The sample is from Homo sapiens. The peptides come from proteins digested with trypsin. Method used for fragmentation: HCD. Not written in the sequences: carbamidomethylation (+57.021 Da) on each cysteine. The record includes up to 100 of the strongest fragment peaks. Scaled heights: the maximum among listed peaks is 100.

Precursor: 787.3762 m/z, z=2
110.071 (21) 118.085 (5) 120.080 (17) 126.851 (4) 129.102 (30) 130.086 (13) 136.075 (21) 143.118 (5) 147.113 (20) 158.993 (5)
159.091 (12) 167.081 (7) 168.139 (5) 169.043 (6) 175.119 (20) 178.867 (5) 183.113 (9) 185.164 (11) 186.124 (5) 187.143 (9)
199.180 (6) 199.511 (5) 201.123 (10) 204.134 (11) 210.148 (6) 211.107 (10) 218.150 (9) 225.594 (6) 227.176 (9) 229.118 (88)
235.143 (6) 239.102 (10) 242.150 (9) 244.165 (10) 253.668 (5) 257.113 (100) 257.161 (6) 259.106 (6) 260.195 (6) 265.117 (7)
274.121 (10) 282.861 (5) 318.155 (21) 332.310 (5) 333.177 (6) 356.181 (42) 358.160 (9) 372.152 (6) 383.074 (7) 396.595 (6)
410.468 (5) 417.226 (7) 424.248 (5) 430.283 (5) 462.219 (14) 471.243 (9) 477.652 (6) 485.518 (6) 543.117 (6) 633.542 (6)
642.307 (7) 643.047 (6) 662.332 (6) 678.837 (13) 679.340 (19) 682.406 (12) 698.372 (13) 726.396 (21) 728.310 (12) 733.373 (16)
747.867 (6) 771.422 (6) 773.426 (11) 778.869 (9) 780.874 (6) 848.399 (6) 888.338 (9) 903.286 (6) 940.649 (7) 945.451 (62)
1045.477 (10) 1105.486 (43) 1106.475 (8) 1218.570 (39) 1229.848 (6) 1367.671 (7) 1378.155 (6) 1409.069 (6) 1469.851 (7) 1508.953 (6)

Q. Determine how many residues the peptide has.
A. A total of 14 residues.

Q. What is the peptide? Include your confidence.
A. [+42.0106]-DVVICPDASLEDAK
Confidence in the match: 99%
Alternatives: none close

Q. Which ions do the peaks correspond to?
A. 147.113: y1; 218.150: y2; 333.177: y3; 462.219: y4; 662.332: y6; 733.373: y7; 848.399: y8; 945.451: y9; 1105.486: y10; 1218.570: y11; 257.113: b2; 356.181: b3; 129.102: y1-18; 130.086: y1-17; 201.123: y2-17; 239.102: b2-18; 229.118: a2; 274.121: internal-IC; 358.160: internal-LED

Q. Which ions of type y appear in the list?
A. y1, y2, y3, y4, y6, y7, y8, y9, y10 and y11.

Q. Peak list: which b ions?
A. b2 and b3.